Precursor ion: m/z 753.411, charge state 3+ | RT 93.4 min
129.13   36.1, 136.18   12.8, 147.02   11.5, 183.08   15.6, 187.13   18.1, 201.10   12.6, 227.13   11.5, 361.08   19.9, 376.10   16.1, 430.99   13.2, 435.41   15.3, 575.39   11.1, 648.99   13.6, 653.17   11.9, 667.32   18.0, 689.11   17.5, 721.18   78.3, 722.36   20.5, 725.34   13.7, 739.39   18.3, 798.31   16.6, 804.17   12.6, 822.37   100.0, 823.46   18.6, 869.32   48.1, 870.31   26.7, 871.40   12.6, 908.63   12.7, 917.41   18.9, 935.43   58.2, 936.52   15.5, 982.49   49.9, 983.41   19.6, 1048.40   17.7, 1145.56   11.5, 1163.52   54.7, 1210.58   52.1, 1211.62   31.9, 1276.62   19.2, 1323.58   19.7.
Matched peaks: 147.02 is y1 | 721.18 is y6 | 361.08 is y6++ | 822.37 is y7 | 935.43 is y8 | 1048.40 is y9 | 1163.52 is y10 | 1276.62 is y11 | 667.32 is b5 | 798.31 is b6 | 869.32 is b7 | 435.41 is b7++ | 982.49 is b8 | 1210.58 is b10 | 1323.58 is b11 | 917.41 is y8-H2O | 1145.56 is y10-H2O | 653.17 is b11-H2O++ | 136.18 is Y immonium | 722.36 is y6 M+1 | 823.46 is y7 M+1 | 870.31 is b7 M+1 | 936.52 is y8 M+1 | 983.41 is b8 M+1 | 1211.62 is b10 M+1
Call: KEVYFMAIIDILTPYDAKK - 99%
PTMs: none; Molecular formula: C107H168N22O29S; Calculated mass: 2257.2068 Da; Intensity explained: 77%; Bond coverage: 10 of 18; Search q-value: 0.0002; Taxon: Mus musculus; Measured neutral mass: 2257.211 Da

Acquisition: Sample source (organism): Mus musculus. Recorded for this sample: strain: Swiss; material: brain synaptic membrane fraction; time: postnatal day 15; extract: co-immunoprecipitation, on-bead tryptic digest. Digestion was done with trypsin. Instrument: Orbitrap Fusion (fragmentation by HCD). Low-resolution MS/MS; allow 0.5 m/z on fragment masses.